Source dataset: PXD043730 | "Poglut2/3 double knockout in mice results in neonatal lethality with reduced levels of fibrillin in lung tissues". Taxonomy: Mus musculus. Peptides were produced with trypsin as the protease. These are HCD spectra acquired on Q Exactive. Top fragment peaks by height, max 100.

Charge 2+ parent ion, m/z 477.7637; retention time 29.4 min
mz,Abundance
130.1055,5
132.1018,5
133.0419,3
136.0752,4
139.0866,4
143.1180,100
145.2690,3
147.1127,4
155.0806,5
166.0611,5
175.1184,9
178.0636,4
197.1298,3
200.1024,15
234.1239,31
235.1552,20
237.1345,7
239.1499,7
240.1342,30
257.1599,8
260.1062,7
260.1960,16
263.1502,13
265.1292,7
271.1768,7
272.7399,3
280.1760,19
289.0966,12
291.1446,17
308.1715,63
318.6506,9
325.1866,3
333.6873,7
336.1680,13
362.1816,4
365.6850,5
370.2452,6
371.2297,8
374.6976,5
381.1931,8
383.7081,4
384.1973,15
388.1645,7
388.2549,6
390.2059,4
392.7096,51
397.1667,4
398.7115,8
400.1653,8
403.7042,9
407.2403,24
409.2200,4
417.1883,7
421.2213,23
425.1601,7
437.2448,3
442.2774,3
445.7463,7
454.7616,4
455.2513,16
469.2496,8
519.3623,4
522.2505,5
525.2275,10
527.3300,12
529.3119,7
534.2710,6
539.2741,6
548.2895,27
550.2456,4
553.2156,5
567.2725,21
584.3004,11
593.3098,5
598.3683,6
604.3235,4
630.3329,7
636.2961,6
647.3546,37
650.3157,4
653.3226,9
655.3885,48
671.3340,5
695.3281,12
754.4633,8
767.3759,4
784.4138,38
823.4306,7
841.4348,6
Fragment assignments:
132.1018  y1
133.0419  imm(C(cam))
143.1180  a1
237.1345  int(HV)
257.1599  int(QK)
260.1062  int(VC[Carbamidomethyl])
260.1960  y2
280.1760  a2
289.0966  int(C[Carbamidomethyl]Q)
308.1715  b2
370.2452  y3-H2O
371.2297  y3-NH3
384.1973  y6-NH3++
388.1645  int(VC[Carbamidomethyl]Q)
388.2549  y3
392.7096  y6++
397.1667  int(HVC[Carbamidomethyl])
403.7042  b6-NH3++
407.2403  b3
417.1883  int(C[Carbamidomethyl]QK)
469.2496  precursor-NH3++
525.2275  int(HVC[Carbamidomethyl]Q)
539.2741  a4
548.2895  y4
567.2725  b4
630.3329  y5-NH3
647.3546  y5
695.3281  b5
784.4138  y6
823.4306  b6
Peptide candidates:
1. [Carbamidomethyl]-LHVC[Carbamidomethyl]QKI: 0.60
2. LH[Carbamidomethyl]VC[Carbamidomethyl]QKI: 0.10
The peaks do not settle the modification site.
Neutral mass: 953.513 Da